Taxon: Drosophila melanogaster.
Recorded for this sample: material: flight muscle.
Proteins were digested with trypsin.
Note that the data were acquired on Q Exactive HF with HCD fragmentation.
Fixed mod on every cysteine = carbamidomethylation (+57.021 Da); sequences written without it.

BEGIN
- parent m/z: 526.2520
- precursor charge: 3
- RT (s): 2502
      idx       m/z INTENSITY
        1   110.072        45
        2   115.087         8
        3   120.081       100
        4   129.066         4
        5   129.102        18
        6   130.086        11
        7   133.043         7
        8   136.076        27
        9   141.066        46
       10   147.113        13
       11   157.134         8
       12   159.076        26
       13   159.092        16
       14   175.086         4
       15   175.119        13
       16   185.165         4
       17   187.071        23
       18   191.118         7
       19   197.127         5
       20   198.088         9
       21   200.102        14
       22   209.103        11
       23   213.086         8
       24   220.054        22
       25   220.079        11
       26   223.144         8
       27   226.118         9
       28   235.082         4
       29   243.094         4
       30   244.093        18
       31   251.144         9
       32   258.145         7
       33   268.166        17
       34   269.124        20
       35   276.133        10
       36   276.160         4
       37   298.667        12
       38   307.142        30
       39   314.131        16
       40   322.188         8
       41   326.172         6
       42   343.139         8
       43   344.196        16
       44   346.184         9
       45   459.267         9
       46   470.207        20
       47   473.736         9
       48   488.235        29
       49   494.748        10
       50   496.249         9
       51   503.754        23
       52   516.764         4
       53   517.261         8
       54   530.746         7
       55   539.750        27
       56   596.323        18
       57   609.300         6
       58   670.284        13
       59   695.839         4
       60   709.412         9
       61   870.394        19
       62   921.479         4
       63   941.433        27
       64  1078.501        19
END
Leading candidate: ADGAAIHATVAEYCK
Confidence in the match: 0.99
Modifications: only the fixed ones
Explained intensity: 40%
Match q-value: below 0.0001
Measured neutral mass: 1575.734 Da
Peaks accounted for:
ion	m/z
y1	147.113
y2	307.142
y3	470.207
y5	670.284
y7	870.394
y8	941.433
y9	1078.501
y9(2+)	539.750
y13(2+)	695.839
b2	187.071
b3	244.093
y1-18	129.102
y1-17	130.086
y9-18(2+)	530.746
a2	159.076
int(GAA)	200.102
int(AIH)	322.188
imm. H	110.072
imm. C(cam)	133.043
imm. Y	136.076